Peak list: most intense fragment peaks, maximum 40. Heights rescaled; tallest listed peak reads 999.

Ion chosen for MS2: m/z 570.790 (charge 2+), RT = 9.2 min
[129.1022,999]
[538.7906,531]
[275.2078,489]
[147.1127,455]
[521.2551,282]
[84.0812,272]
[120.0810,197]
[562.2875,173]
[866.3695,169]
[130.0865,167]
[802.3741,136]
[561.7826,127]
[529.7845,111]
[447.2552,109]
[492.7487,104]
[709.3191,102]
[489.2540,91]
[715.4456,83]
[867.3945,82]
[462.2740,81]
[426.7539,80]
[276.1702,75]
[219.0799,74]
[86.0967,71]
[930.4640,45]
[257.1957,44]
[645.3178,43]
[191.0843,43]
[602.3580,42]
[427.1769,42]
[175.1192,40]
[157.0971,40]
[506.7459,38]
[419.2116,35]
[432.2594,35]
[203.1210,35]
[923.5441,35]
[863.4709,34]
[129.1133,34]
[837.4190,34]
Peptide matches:
* VGFKM[+15.9949]DGDKK: high, 99%
Modified residues: oxidation on M5 | Theoretical neutral mass: 1139.5645 Da | Backbone bonds with an ion: 8 of 9 | Precursor neutral mass: 1139.565 Da
Labelled peaks:
84.0812 imm K-NH3
120.0810 imm F
129.1022 a2
130.0865 y1-NH3
147.1127 y1
157.0971 b2
257.1957 y2-H2O
275.2078 y2
276.1702 a3
419.2116 y7++
432.2594 b4
447.2552 y4
489.2540 y9-CH4SO++
492.7487 y8++
521.2551 y9++
538.7906 precursor-CH4SO++
561.7826 precursor-H2O++
562.2875 y5
645.3178 y6-CH4SO
709.3191 y6
802.3741 b8-CH4SO
837.4190 y7
866.3695 b8
930.4640 b9-CH4SO

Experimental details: The proteins had been digested by trypsin.